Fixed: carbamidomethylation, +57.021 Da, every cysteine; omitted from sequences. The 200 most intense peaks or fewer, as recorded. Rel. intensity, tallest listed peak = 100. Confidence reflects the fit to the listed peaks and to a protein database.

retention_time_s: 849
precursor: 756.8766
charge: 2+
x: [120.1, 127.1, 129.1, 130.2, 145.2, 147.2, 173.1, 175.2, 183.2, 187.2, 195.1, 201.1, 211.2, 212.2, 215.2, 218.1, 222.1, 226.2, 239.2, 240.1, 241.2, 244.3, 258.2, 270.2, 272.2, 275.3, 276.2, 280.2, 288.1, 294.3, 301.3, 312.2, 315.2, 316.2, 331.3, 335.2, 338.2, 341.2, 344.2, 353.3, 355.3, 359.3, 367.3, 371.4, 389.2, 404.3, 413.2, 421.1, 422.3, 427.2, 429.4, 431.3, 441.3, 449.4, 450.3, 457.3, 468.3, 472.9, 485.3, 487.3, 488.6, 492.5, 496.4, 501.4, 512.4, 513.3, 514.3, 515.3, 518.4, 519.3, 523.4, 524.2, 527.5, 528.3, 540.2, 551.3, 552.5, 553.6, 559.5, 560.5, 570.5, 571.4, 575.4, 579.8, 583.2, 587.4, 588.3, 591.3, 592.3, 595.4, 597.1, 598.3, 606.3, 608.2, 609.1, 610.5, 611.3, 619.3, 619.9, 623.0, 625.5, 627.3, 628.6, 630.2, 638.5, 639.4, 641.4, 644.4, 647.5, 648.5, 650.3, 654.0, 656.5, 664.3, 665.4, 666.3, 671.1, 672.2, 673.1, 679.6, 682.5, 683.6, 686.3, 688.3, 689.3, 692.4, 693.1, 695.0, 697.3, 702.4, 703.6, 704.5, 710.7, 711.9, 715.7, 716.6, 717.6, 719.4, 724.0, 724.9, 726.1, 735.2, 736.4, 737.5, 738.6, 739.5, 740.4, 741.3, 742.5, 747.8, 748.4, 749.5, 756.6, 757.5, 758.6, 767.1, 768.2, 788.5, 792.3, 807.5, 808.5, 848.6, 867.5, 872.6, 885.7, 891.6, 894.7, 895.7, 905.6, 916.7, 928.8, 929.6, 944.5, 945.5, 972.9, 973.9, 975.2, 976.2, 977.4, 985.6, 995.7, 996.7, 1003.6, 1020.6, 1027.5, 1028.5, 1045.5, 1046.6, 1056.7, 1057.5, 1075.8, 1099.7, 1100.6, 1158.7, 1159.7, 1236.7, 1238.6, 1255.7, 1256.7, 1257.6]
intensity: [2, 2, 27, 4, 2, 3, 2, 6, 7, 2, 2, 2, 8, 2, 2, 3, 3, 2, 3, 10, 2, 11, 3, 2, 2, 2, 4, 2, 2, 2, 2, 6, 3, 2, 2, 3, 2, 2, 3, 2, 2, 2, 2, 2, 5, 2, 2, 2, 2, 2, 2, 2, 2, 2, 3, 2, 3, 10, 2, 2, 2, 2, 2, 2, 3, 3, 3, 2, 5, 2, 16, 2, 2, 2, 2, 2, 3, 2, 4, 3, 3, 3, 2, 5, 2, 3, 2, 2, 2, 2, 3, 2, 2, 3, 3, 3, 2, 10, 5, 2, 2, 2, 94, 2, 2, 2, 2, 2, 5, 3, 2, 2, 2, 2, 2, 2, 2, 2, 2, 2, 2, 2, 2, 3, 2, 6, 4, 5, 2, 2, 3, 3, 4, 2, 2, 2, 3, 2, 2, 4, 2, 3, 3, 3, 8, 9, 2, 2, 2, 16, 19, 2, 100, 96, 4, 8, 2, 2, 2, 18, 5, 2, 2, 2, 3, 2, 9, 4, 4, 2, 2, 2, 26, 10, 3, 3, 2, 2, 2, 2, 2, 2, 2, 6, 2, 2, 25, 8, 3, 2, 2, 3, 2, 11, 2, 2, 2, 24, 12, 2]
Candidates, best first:
- EKPLTHCEETLR (0.98)
PTMs: only the fixed ones
Elemental formula: C63H105N19O22S
Calculated mass: 1511.7402 Da
Matched intensity: 32%
Bond coverage: 9 of 11
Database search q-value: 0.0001
Species: Exaiptasia diaphana
Neutral mass: 1511.739 Da
Fragment assignments: 628.6 y10 2+, 944.5 y7, 1045.5 y8, 1255.7 y10, 807.5 y6, 747.8 parent-H2O 2+, 523.4 y8 2+, 1256.7 y10 iso1, 1158.7 y9, 472.9 y7 2+, 945.5 y7 iso1, 240.1 b2-H2O, 1046.6 y8 iso1, 175.2 y1, 389.2 y3, 647.5 y5, 808.5 y6 iso1, 518.4 y4, 258.2 b2, 468.3 b4, 648.5 y5 iso1, 450.3 b4-H2O, 1159.7 y9 iso1, 1028.5 y8-NH3, 338.2 b3-NH3, 355.3 b3, 519.3 y4 iso1

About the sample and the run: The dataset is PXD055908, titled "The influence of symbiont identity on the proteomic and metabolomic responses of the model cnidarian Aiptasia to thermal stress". Sample species: Exaiptasia diaphana. The sample: material: host tissue fraction (symbionts removed). The protein sample was treated with trypsin for digestion. MS2 spectra: HCD, acquired on Orbitrap Fusion Lumos. Low-resolution MS/MS; allow 0.5 m/z on fragment masses.